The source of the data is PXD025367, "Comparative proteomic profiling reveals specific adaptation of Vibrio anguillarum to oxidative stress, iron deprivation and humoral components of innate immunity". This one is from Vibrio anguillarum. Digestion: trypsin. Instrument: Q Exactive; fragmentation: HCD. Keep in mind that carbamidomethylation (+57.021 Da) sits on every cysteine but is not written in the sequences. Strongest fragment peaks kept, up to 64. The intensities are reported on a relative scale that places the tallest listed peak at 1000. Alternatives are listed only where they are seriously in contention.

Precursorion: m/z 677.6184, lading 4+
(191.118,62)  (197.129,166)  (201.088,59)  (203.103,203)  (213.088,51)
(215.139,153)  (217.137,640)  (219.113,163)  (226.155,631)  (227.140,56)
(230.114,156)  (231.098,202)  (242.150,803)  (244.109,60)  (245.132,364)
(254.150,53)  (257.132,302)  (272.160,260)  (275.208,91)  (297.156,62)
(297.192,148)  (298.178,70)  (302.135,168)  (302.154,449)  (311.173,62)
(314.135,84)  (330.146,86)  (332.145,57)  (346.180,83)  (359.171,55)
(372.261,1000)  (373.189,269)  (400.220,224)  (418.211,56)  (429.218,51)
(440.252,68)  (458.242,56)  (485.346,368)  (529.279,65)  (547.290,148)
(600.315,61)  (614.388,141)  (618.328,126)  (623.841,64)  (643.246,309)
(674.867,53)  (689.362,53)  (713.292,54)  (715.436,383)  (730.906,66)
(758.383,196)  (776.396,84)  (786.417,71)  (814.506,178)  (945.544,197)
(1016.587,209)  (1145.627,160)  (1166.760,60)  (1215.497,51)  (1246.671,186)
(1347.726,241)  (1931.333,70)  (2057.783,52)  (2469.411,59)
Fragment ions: {"internal FA-CO": 191.118, "internal IT-H2O": 197.129, "internal EA": 201.088, "internal TT": 203.103, "internal TE-H2O": 213.088, "internal IT": 215.139, "internal LM-CO": 217.137, "internal FA": 219.113, "internal PK": 226.155, "internal AAS": 230.114, "internal TE": 231.098, "internal LQ": 242.150, "internal LM": 245.132, "b3-H2O": 254.150, "b3": 272.160, "y2": 275.208, "internal TEA": 302.135, "internal GLM": 302.154, "internal TTE-H2O": 314.135, "internal TTE": 332.145, "internal MIT": 346.180, "y3": 372.261, "internal AGLM": 373.189, "b4": 400.220, "internal QFAA": 418.211, "y4": 485.346, "b5-H2O": 529.279, "b5": 547.290, "b6-H2O": 600.315, "y5": 614.388, "b6": 618.328, "y11²⁺": 623.841, "b7": 689.362, "y6": 715.436, "y13²⁺": 730.906, "b8-H2O": 758.383, "b8": 776.396, "y7": 814.506, "y8": 945.544, "y9": 1016.587, "y10": 1145.627, "y11": 1246.671, "y12": 1347.726}
Possible peptides:
* SALQFAASVAGLMITTEAMVTELPKK, 99%
PTMs: none; Elemental formula: C120H203N29O37S2; Monoisotopic mass: 2706.4336 Da; Precursor mass error: +4.0 ppm; Intensity explained: 83%; Bond coverage: 18 of 25; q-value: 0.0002; Source protein: Chaperonin GroEL (groL, A0ABD4KMS5); Residues: 502-527; Protein's organism: Vibrio anguillarum